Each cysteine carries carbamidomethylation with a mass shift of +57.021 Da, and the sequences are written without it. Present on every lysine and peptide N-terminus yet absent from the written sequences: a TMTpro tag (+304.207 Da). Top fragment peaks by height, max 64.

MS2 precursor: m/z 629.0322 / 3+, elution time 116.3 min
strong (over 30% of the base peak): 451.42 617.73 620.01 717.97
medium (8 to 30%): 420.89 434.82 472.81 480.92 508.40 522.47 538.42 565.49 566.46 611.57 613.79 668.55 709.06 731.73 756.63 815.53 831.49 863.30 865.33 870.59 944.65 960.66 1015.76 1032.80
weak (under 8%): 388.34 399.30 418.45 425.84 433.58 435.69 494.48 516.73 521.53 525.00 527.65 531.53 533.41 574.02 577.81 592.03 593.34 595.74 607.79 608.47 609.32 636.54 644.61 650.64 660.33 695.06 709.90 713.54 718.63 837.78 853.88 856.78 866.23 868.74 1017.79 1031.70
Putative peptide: ILLSHFNW[Trp->Kynurenin]DK
Confidence: fairly high
PTMs: oxidation to kynurenine on W8
Formula: C76[13C]14H139N17[15N]4O22
Theoretical neutral mass: 1884.0755 Da
Precursor mass error: -0.4 ppm
Share of listed intensity explained: 35%
Cleavages seen: 9 of 9
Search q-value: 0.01
Protein's organism: Homo sapiens
Precursor neutral mass: 1884.075 Da
Order not fixed by the main ion series: none
Fragment ions: [(451.42, "y1"), (566.46, "y2"), (756.63, "y3"), (870.59, "y4"), (418.45, "b1"), (531.53, "b2"), (644.61, "b3"), (731.73, "b4"), (868.74, "b5"), (434.82, "b5²⁺"), (1015.76, "b6"), (508.40, "b6²⁺"), (565.49, "b7²⁺"), (717.97, "b9²⁺"), (709.06, "b9-H2O²⁺")]

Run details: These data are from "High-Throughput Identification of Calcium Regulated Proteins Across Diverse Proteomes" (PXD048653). The sample was prepared from Homo sapiens. HEK293T lysate mixed with EGTA, CaCl2, MgCl2 or both, heated 42-62 °C, soluble fraction collected; reduced, alkylated, SP3 cleanup, LysC/trypsin digestion, TMTpro labelling, fractionation; Orbitrap Eclipse LC-MS/MS. Conditions of this sample: strain: HEK293T; material: cell lysate, soluble fraction after heating; treatment: thermal gradient 42-62 °C (PISA). The sample was digested using trypsin. How were the spectra acquired? On Orbitrap Eclipse, using CID. Fragments were measured at unit resolution, so match them within 0.5 m/z.